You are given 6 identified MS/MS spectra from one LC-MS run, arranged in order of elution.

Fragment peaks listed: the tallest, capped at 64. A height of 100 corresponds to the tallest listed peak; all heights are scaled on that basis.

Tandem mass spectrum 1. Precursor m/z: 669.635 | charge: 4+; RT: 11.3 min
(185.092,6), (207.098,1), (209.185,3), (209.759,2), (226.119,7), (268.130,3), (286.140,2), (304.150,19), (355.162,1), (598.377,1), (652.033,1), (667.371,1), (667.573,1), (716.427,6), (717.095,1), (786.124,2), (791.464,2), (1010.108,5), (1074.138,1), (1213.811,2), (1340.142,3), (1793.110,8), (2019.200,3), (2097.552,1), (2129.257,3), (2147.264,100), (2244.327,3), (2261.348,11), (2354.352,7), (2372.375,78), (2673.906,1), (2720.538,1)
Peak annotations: 2147.26: b(18); 2372.38: b(20); 304.15: y(3); 1793.11: b(15); 2354.35: b(20)-H2O; 226.12: int. PQ; 185.09: int. PS; 716.43: b(18)^3; 1010.11: b(17)^2; 2019.20: b(17); 2244.33: b(19); 2129.26: b(18)-H2O; 286.14: y(3)-H2O; 1213.81: b(10); 791.46: b(20)^3; 1074.14: b(18)^2; 598.38: b(15)^3; 355.16: int. EPQ; 207.10: y(2)
Leading candidate: SKQKKKKTKKPKEPQPEQPQPST
Posterior probability: 0.90
Mods: none | Explained intensity: 88% | Backbone bonds with an ion: 7 of 22 | Protein: ATP-dependent RNA helicase DDX24 (DDX24, Q9GZR7) | Organism: Homo sapiens | Order not shown by the fragments: S1-K10, P11-Q15, P16-E17, S22-T23

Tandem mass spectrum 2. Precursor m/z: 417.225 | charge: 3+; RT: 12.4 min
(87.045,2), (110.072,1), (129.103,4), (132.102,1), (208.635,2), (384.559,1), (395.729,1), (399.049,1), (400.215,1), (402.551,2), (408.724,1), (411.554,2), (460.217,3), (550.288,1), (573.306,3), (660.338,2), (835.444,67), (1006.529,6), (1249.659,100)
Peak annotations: 1249.66: precursor; 1006.53: y(9); 573.31: b(5); 460.22: b(4); 411.55: precursor-NH3^3; 660.34: b(6); 395.73: y(7)^2
Leading candidate: SRSELSGRTTR
Posterior probability: 0.90
Mods: none | Explained intensity: 58% | Backbone bonds with an ion: 4 of 10 | Protein: U7 snRNA-associated Sm-like protein LSm11 (LSM11, P83369) | Organism: Homo sapiens | Order not shown by the fragments: S1-R2, S3-E4, G7-R11

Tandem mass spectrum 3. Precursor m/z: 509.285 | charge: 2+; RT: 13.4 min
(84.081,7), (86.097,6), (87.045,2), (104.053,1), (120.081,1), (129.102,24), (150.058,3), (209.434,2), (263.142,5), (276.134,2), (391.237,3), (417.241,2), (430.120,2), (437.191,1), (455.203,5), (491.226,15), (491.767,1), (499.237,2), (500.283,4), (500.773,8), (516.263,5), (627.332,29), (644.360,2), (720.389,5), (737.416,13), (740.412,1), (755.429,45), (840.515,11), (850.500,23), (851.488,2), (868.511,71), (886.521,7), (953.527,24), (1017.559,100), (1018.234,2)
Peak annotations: 1017.56: precursor; 868.51: b(8); 755.43: b(7); 627.33: b(6); 850.50: b(8)-H2O; 737.42: b(7)-H2O; 840.52: a(8); 500.77: precursor-NH3^2; 84.08: imm K-NH3; 86.10: imm L/I; 263.14: y(2); 500.28: precursor-H2O^2; 150.06: y(1); 391.24: y(3); 851.49: b(8)-NH3; 499.24: b(5); 104.05: imm M
Leading candidate: GRNNGKKLM
Posterior probability: 0.99
Mods: none | Explained intensity: 76% | Backbone bonds with an ion: 4 of 8 | Protein: Small ribosomal subunit protein uS7 (RPS5, P46782) | Organism: Homo sapiens | Order not shown by the fragments: G1-G5

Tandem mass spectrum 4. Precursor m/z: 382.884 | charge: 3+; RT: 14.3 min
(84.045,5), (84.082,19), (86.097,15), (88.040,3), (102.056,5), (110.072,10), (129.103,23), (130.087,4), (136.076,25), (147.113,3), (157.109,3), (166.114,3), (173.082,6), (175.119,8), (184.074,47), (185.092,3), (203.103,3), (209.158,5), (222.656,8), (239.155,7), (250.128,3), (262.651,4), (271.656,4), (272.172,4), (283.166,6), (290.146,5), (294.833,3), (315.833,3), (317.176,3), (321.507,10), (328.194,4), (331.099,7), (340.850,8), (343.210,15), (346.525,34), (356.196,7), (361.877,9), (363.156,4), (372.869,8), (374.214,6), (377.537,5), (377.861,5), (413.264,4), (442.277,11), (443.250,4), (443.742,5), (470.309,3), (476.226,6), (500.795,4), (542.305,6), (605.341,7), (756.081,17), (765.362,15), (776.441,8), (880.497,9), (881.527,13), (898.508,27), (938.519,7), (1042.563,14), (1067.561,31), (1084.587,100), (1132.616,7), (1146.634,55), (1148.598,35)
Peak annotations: 1146.63: precursor; 136.08: imm Y; 84.08: imm K-NH3; 343.21: y(3); 442.28: y(4); 175.12: y(1); 605.34: y(5); 542.31: b(4); 84.05: imm E-H2O; 102.06: imm E; 262.65: b(4)-H2O^2; 272.17: y(2); 271.66: b(4)^2; 413.26: b(3); 157.11: y(1)-H2O
Leading candidate: RQKEYVAPR
Posterior probability: 0.90
Mods: none | Explained intensity: 23% | Backbone bonds with an ion: 6 of 8 | Protein: Importin-8 (IPO8, O15397) | Organism: Homo sapiens | Order not shown by the fragments: R1-K3

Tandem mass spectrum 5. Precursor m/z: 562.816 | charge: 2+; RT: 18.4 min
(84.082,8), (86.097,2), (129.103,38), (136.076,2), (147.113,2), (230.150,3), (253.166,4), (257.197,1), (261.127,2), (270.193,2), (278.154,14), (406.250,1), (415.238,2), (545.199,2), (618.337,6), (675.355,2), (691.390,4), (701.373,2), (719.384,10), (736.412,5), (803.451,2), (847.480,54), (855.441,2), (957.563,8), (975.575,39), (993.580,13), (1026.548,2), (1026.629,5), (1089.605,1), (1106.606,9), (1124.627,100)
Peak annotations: 1124.63: precursor; 847.48: b(7); 975.58: b(8); 278.15: y(2); 719.38: b(6); 84.08: imm K-NH3; 957.56: b(8)-H2O; 618.34: b(5); 691.39: a(6); 253.17: b(2)-NH3; 230.15: int. TK; 86.10: imm L/I; 675.36: y(6)-NH3; 136.08: imm Y; 270.19: b(2); 261.13: y(2)-NH3; 701.37: b(6)-H2O; 855.44: y(7); 257.20: int. KK; 406.25: y(3)
Leading candidate: IRYGQTKKM
Posterior probability: 0.99
Mods: none | Explained intensity: 77% | Backbone bonds with an ion: 5 of 8 | Protein: Serine--tRNA ligase, cytoplasmic (SARS1, P49591) | Organism: Homo sapiens | Order not shown by the fragments: I1-R2, Y3-Q5

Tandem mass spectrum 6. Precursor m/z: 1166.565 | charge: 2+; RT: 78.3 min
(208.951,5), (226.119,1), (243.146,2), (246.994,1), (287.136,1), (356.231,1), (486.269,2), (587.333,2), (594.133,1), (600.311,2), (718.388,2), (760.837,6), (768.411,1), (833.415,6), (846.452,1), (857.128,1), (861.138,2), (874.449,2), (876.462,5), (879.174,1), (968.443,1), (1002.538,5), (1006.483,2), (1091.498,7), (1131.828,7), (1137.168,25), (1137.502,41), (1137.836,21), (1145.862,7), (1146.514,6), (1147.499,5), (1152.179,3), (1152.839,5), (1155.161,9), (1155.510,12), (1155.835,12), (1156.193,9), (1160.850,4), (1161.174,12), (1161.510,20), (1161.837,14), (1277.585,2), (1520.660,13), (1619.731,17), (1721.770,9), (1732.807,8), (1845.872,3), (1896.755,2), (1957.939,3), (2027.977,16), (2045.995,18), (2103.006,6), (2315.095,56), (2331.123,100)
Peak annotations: 2046.00: b(17); 1619.73: b(13); 2027.98: b(17)-H2O; 1520.66: b(12); 1732.81: b(14); 1091.50: b(9); 2103.01: b(18); 760.84: b(12)^2; 833.42: b(7); 1957.94: b(16)-NH3; 486.27: y(5); 1277.59: b(10); 718.39: b(6); 600.31: y(6); 226.12: int. AGP; 287.14: y(3); 356.23: int. LNK
Leading candidate: YIIRGDDEEWNEVLNKAGPN
Posterior probability: 0.99
Mods: none | Explained intensity: 21% | Backbone bonds with an ion: 10 of 19 | Protein: RNA cytidine acetyltransferase (NAT10, Q9H0A0) | Organism: Homo sapiens | Order not shown by the fragments: Y1-D6, N11-E12, K16-A17, P19-N20

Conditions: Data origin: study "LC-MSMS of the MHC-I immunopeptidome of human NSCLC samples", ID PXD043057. Sample from Homo sapiens. Conditions of this sample: material: lung tumor tissue; clinical group: non-small cell lung carcinoma; extract: MHC class I immunoprecipitation (W6/32), eluted peptides. Measurement was carried out with no protease digestion. Mass spectrometer used: orbitrap.